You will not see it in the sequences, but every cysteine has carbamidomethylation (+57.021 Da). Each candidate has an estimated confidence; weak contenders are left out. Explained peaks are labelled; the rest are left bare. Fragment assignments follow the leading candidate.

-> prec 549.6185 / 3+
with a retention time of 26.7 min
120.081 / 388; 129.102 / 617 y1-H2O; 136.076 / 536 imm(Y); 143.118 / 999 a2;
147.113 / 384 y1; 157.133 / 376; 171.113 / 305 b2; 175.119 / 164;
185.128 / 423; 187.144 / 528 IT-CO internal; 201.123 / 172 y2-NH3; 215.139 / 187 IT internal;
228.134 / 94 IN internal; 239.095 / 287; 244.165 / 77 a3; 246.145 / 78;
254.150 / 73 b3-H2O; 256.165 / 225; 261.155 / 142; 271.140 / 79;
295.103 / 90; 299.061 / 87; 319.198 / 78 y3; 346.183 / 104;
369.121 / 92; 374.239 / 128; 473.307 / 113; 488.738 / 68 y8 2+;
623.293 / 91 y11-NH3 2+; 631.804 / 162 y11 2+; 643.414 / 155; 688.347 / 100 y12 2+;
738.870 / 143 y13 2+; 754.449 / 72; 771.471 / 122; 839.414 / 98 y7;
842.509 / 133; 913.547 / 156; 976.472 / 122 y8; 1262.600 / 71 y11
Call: GITINTAHVEYETAK
Probability correct: 99%
Modified residues: none | Molecular formula: C72H115N19O25 | Mass error: +1.5 ppm | Share of listed intensity explained: 59% | Backbone bonds with an ion: 7 of 14 | Observed mass: 1645.834 Da

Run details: Digestion of the proteins employed trypsin. What were the spectra measured on? Q Exactive HF.